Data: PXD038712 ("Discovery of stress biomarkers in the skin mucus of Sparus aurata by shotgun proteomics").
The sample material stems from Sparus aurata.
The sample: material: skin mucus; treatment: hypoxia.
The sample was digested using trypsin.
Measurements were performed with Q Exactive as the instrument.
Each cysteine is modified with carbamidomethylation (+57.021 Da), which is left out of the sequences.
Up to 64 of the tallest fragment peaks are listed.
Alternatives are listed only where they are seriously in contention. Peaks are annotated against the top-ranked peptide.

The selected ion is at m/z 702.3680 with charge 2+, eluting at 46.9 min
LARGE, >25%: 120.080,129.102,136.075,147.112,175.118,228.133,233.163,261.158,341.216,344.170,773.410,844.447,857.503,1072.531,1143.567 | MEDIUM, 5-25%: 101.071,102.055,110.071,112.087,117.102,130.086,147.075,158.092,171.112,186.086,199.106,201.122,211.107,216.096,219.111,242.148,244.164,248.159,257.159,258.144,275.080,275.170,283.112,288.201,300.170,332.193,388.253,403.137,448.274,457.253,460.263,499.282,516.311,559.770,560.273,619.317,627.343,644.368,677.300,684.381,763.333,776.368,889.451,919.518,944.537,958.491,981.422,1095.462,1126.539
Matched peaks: y(1) +K at 147.112 | y(2) +Q at 275.170 | y(3) +L at 388.253 | y(4) +Q at 516.311 | y(5) +Q at 644.368 | y(6) +E at 773.410 | y(7) +A at 844.447 | y(8) +N at 958.491 | y(9) +N at 1072.531 | y(10) +A at 1143.567 | b(2) +IF at 261.158 | b(3) +A at 332.193 | b(5) +NN at 560.273 | y(1)-H2O at 129.102 | y(1)-NH3 at 130.086 | y(2)-H2O at 257.159 | y(2)-NH3 at 258.144 | y(4)-NH3 at 499.282 | y(5)-NH3 at 627.343 | y(10)-NH3 at 1126.539 | a(2) at 233.163 | AN-CO internal at 158.092 | AN internal at 186.086 | FA internal at 219.111 | QL internal at 242.148 | Imm-Q at 101.071 | Imm-E at 102.055 | Imm-F at 120.080
Proposed peptides:
- IFANNAEQQLQK: 0.99
Mods: none
Calculated mass: 1402.7205 Da
Error: +0.7 ppm
Matched intensity: 54%
Bond coverage: 10 of 11
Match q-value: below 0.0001
Source protein: PCI domain-containing protein 2 (PCID2, A0A671UHX3)
Organism: Sparus aurata
Neutral mass: 1402.721 Da
Order taken from the database: I1-F2